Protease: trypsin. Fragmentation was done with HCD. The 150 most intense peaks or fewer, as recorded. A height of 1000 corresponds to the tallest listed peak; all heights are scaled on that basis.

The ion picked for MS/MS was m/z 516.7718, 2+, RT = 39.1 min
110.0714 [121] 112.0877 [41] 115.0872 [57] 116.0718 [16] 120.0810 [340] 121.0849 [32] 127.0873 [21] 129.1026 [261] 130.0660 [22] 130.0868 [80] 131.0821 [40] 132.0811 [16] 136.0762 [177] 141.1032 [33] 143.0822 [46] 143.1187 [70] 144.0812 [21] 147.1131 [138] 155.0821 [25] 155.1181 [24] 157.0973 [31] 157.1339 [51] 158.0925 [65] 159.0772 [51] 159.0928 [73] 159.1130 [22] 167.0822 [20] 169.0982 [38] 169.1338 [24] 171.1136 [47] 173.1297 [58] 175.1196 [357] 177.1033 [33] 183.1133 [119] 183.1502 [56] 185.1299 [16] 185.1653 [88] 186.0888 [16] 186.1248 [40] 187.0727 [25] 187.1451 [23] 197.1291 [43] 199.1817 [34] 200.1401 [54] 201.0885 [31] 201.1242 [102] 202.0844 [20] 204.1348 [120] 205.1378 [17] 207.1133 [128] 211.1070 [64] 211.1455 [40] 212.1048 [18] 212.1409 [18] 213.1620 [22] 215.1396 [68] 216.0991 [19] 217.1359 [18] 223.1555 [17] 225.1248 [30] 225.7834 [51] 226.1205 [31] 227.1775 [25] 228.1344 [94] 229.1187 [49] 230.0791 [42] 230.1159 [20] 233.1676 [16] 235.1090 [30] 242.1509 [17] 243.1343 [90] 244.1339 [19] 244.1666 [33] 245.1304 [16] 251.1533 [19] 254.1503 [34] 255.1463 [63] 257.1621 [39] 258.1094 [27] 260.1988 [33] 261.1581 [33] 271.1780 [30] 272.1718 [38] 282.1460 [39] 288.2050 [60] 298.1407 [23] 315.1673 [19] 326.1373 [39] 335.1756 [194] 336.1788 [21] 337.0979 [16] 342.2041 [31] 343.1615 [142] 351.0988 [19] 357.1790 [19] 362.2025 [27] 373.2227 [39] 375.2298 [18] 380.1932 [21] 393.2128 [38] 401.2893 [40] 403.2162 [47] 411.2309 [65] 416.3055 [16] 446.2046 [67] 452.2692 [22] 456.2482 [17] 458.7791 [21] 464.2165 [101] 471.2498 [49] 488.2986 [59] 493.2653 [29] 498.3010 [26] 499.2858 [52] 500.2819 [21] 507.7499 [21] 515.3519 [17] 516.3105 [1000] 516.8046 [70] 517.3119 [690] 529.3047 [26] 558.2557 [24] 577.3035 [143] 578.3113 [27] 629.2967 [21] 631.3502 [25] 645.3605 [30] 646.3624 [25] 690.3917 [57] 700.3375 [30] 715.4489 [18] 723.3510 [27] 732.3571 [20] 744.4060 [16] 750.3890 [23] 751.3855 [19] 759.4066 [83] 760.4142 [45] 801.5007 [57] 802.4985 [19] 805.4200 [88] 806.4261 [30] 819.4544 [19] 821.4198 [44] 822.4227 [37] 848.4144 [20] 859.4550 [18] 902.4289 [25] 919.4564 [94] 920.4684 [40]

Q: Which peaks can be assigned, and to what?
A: 147.11 = y1 +K, 204.13 = y2 +G, 335.18 = y3 +M, 464.22 = y4 +E, 577.30 = y5 +L, 690.39 = y6 +I, 805.42 = y7 +D, 403.22 = y7^2, 919.46 = y8 +N, 228.13 = b2 +LN, 343.16 = b3 +D, 456.25 = b4 +I, 129.10 = y1-H2O, 130.09 = y1-NH3, 186.12 = y2-H2O, 446.20 = y4-H2O, 902.43 = y8-NH3, 211.11 = b2-NH3, 326.14 = b3-NH3, 200.14 = a2, 315.17 = a3, 342.20 = int. DIL, 471.25 = int. DILE, 205.14 = y2 M+1, 336.18 = y3 M+1, 578.31 = y5 M+1, 806.43 = y7 M+1

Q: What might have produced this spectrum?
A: LNDILEMGK
Reliability: confident

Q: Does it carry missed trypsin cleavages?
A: None.